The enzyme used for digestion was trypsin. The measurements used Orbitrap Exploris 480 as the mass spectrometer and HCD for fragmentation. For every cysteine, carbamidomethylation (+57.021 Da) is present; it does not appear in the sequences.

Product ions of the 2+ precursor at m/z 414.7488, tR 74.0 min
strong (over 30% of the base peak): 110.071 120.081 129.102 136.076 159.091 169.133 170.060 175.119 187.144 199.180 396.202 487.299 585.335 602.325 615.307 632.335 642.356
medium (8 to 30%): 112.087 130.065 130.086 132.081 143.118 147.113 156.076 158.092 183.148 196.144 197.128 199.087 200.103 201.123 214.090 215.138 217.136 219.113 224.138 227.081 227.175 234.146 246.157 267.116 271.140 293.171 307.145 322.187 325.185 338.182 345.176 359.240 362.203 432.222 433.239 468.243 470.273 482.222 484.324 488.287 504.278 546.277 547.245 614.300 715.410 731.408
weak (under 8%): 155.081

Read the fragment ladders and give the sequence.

Precursor record: m/z 414.7488 | charge 2+ | neutral mass 827.483 Da.

y series from the C-terminal end, starting value H2O + H+ (19.018):
y1 175.119: +156.101 = R
y2 246.157: +71.038 = A
y4 487.299: +241.142 = perhaps L/I + Q (order unknown)
y5 602.325: +115.026 = D
y6 715.410: +113.085 = L/I
From the final y ion to the full peptide (MH+): 113.08 = L/I

The steps fix LLD<gap 241.142>AR, where a mass stands for residues that they leave open. L = Leu or Ile.

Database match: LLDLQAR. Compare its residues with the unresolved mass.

- LQ: calculated 241.143, observed 241.142
Its calculated mass is 827.487 Da, and the precursor gives 827.483.

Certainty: 0.95
Matched peaks: y5 602.33, y1 175.12, a2 199.18, y4 487.30, y6 715.41, y1-NH3 158.09, immonium R-NH3 112.09, y2 246.16, y4-NH3 470.27, b2 227.18